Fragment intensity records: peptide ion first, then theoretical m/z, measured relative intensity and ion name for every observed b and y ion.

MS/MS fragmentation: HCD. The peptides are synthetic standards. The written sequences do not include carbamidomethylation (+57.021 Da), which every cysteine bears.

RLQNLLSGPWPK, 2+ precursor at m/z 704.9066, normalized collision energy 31
147.1128: 90 = y_1
244.1656: 999 = y_2
369.7347: 30 = b_6²⁺
398.2510: 20 = b_3
430.2449: 30 = y_3
490.2878: 20 = b_9²⁺
512.2939: 30 = b_4
527.2977: 30 = y_4
583.3275: 30 = b_10²⁺
584.3191: 60 = y_5
625.3780: 80 = b_5
671.3511: 70 = y_6
738.4621: 100 = b_6
784.4352: 30 = y_7
825.4941: 100 = b_7
882.5156: 300 = b_8
979.5684: 40 = b_9
1011.5622: 10 = y_9
1165.6477: 719 = b_10
1252.7048: 10 = y_11

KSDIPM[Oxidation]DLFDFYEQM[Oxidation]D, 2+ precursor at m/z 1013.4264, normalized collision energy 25
216.1343: 20 = b_2
281.0802: 639 = y_2
331.1612: 70 = b_3
409.1388: 460 = y_3
444.2453: 999 = b_4
538.1813: 180 = y_4
541.2980: 20 = b_5
663.3077: 40 = b_11²⁺
688.3334: 80 = b_6
701.2447: 260 = y_5
744.8394: 50 = b_12²⁺
803.3604: 90 = b_7
809.3607: 80 = b_13²⁺
848.3131: 130 = y_6
873.3900: 110 = b_14²⁺
916.4445: 210 = b_8
946.9077: 320 = b_15²⁺
963.3400: 110 = y_7
1063.5128: 220 = b_9
1110.4084: 100 = y_8
1178.5398: 130 = b_10
1223.4926: 30 = y_9
1325.6083: 160 = b_11
1338.5194: 10 = y_10
1488.6715: 80 = b_12
1582.6077: 30 = y_12
1617.7141: 20 = b_13

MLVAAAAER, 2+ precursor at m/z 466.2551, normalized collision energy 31
175.1190: 120 = y_1
245.1318: 509 = b_2
304.1616: 30 = y_2
344.2002: 100 = b_3
375.1987: 50 = y_3
415.2374: 10 = b_4
446.2358: 160 = y_4
517.2729: 390 = y_5
588.3100: 889 = y_6
687.3784: 999 = y_7
800.4625: 150 = y_8

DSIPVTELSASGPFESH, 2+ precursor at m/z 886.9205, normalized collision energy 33
156.0768: 969 = y_1
203.0663: 200 = b_2
243.1088: 629 = y_2
316.1503: 120 = b_3
372.1514: 230 = y_3
413.2031: 210 = b_4
519.2198: 60 = y_4
616.2725: 490 = y_5
631.2884: 50 = y_12²⁺
673.2940: 849 = y_6
729.3490: 460 = y_14²⁺
760.3260: 829 = y_7
831.3632: 569 = y_8
918.3952: 999 = y_9
1031.4792: 450 = y_10
1160.5219: 210 = y_11
1261.5696: 519 = y_12
1360.6379: 70 = y_13
1457.6907: 180 = y_14

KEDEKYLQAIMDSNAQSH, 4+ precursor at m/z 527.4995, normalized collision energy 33
156.0768: 999 = y_1
186.0873: 20 = y_3²⁺
221.6059: 30 = y_4²⁺
243.1088: 350 = y_2
258.1448: 30 = b_2
278.6273: 10 = y_5²⁺
371.1674: 100 = y_3
373.1718: 50 = b_3
442.2045: 190 = y_4
453.7320: 50 = b_7²⁺
502.2144: 60 = b_4
517.7613: 50 = b_8²⁺
553.2798: 220 = b_9²⁺
556.2474: 70 = y_5
609.8219: 110 = b_10²⁺
630.3093: 40 = b_5
643.2794: 40 = y_6
675.3421: 10 = b_11²⁺
732.8556: 50 = b_12²⁺
758.3064: 30 = y_7
776.3716: 20 = b_13²⁺
793.3727: 30 = b_6
906.4567: 30 = b_7
1034.5153: 20 = b_8
1105.5524: 20 = b_9

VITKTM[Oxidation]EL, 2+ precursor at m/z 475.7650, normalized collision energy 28
132.1019: 40 = y_1
213.1598: 200 = b_2
408.1799: 40 = y_3
410.2177: 10 = b_7²⁺
426.2308: 20 = y_7²⁺
509.2276: 80 = y_4
637.3225: 50 = y_5
690.3855: 20 = b_6
738.3702: 999 = y_6
819.4280: 50 = b_7
851.4543: 160 = y_7

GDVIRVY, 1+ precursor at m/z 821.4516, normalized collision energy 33
272.1241: 300 = b_3
281.1496: 20 = y_2
385.2082: 120 = b_4
437.2507: 70 = y_3
541.3093: 360 = b_5
550.3348: 40 = y_4
640.3777: 140 = b_6
649.4032: 999 = y_5

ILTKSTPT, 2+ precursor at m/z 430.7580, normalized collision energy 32
120.0655: 190 = y_1
217.1183: 999 = y_2
227.1754: 310 = b_2
318.1660: 200 = y_3
405.1980: 50 = y_4
533.2930: 150 = y_5
543.3501: 30 = b_5
634.3406: 939 = y_6
644.3978: 70 = b_6
747.4247: 320 = y_7

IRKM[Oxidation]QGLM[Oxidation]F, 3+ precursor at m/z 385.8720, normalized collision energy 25
166.0863: 430 = y_1
270.1924: 70 = b_2
273.1650: 20 = b_4²⁺
313.1216: 20 = y_2
337.1943: 10 = b_5²⁺
365.7051: 60 = b_6²⁺
398.2874: 20 = b_3
422.2471: 999 = b_7²⁺
495.7648: 250 = b_8²⁺
545.3228: 20 = b_4
673.3814: 20 = b_5
730.4028: 50 = b_6

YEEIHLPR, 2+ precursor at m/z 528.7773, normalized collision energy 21
175.1190: 50 = y_1
261.6610: 20 = y_4²⁺
272.1717: 599 = y_2
293.1132: 589 = b_2
318.2030: 80 = y_5²⁺
382.7243: 629 = y_6²⁺
385.2558: 509 = y_3
422.1558: 490 = b_3
447.2456: 270 = y_7²⁺
522.3147: 999 = y_4
535.2399: 230 = b_4
635.3987: 320 = y_5
672.2988: 300 = b_5
764.4413: 589 = y_6
785.3828: 370 = b_6
882.4356: 20 = b_7
893.4839: 60 = y_7

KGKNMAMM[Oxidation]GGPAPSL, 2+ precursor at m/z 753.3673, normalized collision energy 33
132.1019: 10 = y_1
186.1237: 20 = b_2
219.1339: 180 = y_2
314.2187: 30 = b_3
316.1867: 999 = y_3
387.2238: 20 = y_4
484.2766: 40 = y_5
511.7326: 60 = b_10²⁺
541.2980: 20 = y_6
559.3021: 30 = b_5
560.2590: 40 = b_11²⁺
595.7776: 50 = b_12²⁺
598.3195: 20 = y_7
630.3392: 60 = b_6
687.8199: 20 = b_14²⁺
761.3797: 50 = b_7
908.4151: 30 = b_8
965.4365: 20 = b_9
1022.4580: 70 = b_10
1190.5479: 160 = b_12

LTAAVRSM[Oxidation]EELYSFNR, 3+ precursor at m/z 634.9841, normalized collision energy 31
175.1190: 128 = y_1
215.1390: 287 = b_2
286.1761: 21 = b_3
289.1619: 32 = y_2
343.6665: 11 = y_5²⁺
357.2133: 32 = b_4
436.2303: 74 = y_3
523.2623: 244 = y_4
552.7713: 21 = b_10²⁺
612.3828: 11 = b_6
686.3256: 308 = y_5
724.3354: 74 = y_11²⁺
734.3610: 21 = b_13²⁺
773.8696: 149 = y_12²⁺
799.4097: 159 = y_6
809.3881: 340 = y_13²⁺
844.9067: 999 = y_14²⁺
864.9167: 11 = b_15²⁺
895.4305: 446 = y_15²⁺
928.4523: 64 = y_7
975.4928: 21 = b_9
1057.4949: 32 = y_8
1104.5354: 74 = b_10
1217.6195: 21 = b_11
1291.5624: 21 = y_10

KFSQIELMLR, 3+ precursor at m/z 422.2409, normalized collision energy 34
175.1190: 599 = y_1
210.1254: 30 = y_3²⁺
246.1343: 30 = b_4²⁺
266.6674: 30 = y_4²⁺
276.1707: 110 = b_2
288.2030: 380 = y_2
363.2027: 50 = b_3
419.2435: 709 = y_3
491.2613: 370 = b_4
532.3276: 999 = y_4
604.3453: 170 = b_5
661.3702: 440 = y_5
733.3879: 60 = b_6
774.4542: 30 = y_6

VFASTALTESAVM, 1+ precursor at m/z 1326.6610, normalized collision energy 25
318.1812: 200 = b_3
506.2609: 171 = b_5
577.2980: 742 = b_6
690.3821: 999 = b_7
750.3702: 143 = y_7
791.4298: 371 = b_8
821.4073: 171 = y_8
920.4724: 657 = b_9
1007.5044: 400 = b_10
1078.5415: 200 = b_11